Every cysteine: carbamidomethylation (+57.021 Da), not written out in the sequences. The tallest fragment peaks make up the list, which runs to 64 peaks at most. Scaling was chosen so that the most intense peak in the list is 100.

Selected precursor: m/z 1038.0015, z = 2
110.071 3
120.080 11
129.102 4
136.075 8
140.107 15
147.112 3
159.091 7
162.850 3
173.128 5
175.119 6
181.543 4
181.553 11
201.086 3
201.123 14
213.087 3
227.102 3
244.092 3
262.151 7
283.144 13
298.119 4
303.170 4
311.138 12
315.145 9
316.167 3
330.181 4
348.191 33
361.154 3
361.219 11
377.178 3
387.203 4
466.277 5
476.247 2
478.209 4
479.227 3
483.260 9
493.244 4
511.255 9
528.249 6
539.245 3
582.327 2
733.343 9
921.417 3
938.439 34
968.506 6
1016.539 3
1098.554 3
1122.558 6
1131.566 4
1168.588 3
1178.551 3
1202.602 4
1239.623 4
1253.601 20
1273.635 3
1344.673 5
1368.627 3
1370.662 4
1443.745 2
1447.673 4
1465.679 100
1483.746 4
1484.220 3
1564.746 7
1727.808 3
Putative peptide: SIFYVPDMK(+56.03)PSMFDVSR
ID confidence: 0.90
Modifications: propionylation on K9 | Bond coverage: 12 of 16 | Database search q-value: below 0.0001 | Protein match: Heat shock protein 75 kDa, mitochondrial (TRAP1, Q12931) | Species: Homo sapiens | Neutral mass: 2073.988 Da | Order not shown by the fragments: S1-I2, P10-F13
Matched peaks:
* 120.080 = immonium F
* 136.075 = immonium Y
* 173.128 = a2
* 175.119 = y1
* 201.123 = b2
* 213.087 = internal PD
* 262.151 = y2
* 283.144 = internal FY-CO
* 311.138 = internal FY
* 316.167 = internal MK(+56.03)
* 330.181 = b3-H2O
* 348.191 = b3
* 361.219 = y3
* 476.247 = y4
* 483.260 = a4
* 493.244 = b4-H2O
* 511.255 = b4
* 528.249 = internal PDMK(+56.03)
* 733.343 = y12 2+
* 921.417 = y8-NH3
* 938.439 = y8
* 1122.558 = y9
* 1253.601 = y10
* 1368.627 = y11
* 1447.673 = y12-H2O
* 1465.679 = y12
* 1564.746 = y13
* 1727.808 = y14

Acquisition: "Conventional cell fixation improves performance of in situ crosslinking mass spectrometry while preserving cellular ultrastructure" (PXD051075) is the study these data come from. The study's record names Escherichia coli and Homo sapiens. Live, formaldehyde-fixed or fixed+permeabilized A549 cells labeled with 1 mM NHS ester for 30 min, Tris-quenched, formaldehyde reversed by boiling, SP3 cleanup, trypsin digest, C18 ZipTip; nanoLC C18 50 cm, Orbitrap Eclipse DDA stepped HCD. Sample conditions: strain: A549; material: cells; treatment: 4% formaldehyde fixation; dose: 1 mM labeling reagent; time: 30 min labeling; medium: Ham's F-12K with 10% FBS. Protease: trypsin. Mass spectrometer Orbitrap Eclipse, fragmentation HCD.